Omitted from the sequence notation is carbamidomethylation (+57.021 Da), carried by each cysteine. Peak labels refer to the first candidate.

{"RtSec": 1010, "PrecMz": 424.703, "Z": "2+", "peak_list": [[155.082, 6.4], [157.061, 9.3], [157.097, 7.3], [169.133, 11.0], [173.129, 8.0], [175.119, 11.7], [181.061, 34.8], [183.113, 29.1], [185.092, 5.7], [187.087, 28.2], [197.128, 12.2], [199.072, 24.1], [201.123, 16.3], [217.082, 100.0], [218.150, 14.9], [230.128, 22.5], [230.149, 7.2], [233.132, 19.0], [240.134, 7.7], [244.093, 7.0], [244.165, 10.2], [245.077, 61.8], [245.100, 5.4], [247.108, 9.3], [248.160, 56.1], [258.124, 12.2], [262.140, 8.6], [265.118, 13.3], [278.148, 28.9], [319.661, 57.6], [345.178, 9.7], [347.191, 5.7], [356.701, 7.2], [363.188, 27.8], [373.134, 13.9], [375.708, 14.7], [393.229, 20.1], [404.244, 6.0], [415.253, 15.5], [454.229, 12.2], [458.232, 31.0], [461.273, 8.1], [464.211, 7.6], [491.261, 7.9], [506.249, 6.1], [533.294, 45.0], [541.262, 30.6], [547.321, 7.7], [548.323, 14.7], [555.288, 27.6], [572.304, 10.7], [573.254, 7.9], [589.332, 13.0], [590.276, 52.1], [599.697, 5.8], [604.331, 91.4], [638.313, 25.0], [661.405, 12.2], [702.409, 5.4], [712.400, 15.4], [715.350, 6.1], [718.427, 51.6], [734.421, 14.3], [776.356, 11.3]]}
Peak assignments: 217.082 -> a2, 230.128 -> y4-17^2, 230.149 -> y2-18, 245.077 -> b2, 248.160 -> y2, 345.178 -> y3-18, 363.188 -> y3, 373.134 -> b4, 533.294 -> y5, 604.331 -> y6
Sequence: DEAGIDTK
Reliability: 98%
Calculated monoisotopic mass: 847.3923 Da
Cleavages seen: 5 of 7
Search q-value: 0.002
Protein match: Inorganic pyrophosphatase (ppa, O67501)
Protein positions: 97-104
Species: Aquifex aeolicus
Measured neutral mass: 847.391 Da
Residues the ladder does not order: D1-E2, T7-K8

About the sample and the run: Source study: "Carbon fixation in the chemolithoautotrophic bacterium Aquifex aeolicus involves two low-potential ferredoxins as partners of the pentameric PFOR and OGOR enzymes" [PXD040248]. In terms of species, the sample is from Aquifex aeolicus. Recorded for this sample: strain: VF5; material: cells; medium: SME mineral medium with H2/CO2 and thiosulfate; time: late exponential phase; extract: soluble fraction. Protease: trypsin. Setup: Q Exactive, HCD.